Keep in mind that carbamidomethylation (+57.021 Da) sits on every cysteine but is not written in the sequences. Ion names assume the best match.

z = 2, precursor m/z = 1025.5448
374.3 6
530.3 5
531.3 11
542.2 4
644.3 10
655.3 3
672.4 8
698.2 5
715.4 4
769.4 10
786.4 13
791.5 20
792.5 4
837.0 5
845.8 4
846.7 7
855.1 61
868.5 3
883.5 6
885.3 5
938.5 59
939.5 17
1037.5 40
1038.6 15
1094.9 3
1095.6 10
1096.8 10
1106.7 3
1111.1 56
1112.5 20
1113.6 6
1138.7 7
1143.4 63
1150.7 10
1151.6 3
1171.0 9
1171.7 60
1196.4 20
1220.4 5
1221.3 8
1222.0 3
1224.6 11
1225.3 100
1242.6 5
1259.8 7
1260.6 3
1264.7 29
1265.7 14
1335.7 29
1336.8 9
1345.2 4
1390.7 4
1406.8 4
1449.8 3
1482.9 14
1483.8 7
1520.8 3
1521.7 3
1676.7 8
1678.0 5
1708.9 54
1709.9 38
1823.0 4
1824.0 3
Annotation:
374.3 y_3
530.3 y_5
644.3 y_6
791.5 y_7
938.5 y_8
1037.5 y_9
1150.7 y_10
1264.7 y_11
1335.7 y_12
1482.9 y_13
1708.9 y_15
855.1 y_15^2+
1823.0 y_16
715.4 b_6
786.4 b_7
1112.5 b_10
1259.8 b_11
1406.8 b_12
1520.8 b_13
1676.7 b_15
698.2 b_6-NH3
769.4 b_7-NH3
883.5 b_8-NH3
1095.6 b_10-NH3
1242.6 b_11-NH3
792.5 y_7 isotope
939.5 y_8 isotope
1038.6 y_9 isotope
1113.6 b_10 isotope
1151.6 y_10 isotope
1260.6 b_11 isotope
1265.7 y_11 isotope
1336.8 y_12 isotope
1483.8 y_13 isotope
1521.7 b_13 isotope
1709.9 y_15 isotope
1824.0 y_16 isotope
Proposed sequence: NLNPEFANIVFFNGVLNK - 99%
PTMs: none
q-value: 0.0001
Source protein: Transport protein involved in the [Fe-S] cluster assembly (sufD, Q6MRA4)
Position in protein: 78-95
Organism: Bdellovibrio bacteriovorus
Precursor neutral mass: 2049.075 Da

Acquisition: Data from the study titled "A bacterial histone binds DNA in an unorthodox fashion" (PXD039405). Conditions of this sample: organism: Bdellovibrio bacteriovorus; material: cells; extract: sucrose gradient top fraction (soluble cytosolic proteins); method: LTQ Orbitrap Velos, CID, 120 min stepped gradient. Proteins were digested with trypsin. Fragmentation was carried out by CID. Fragment masses are of low resolution, good to about 0.5 m/z.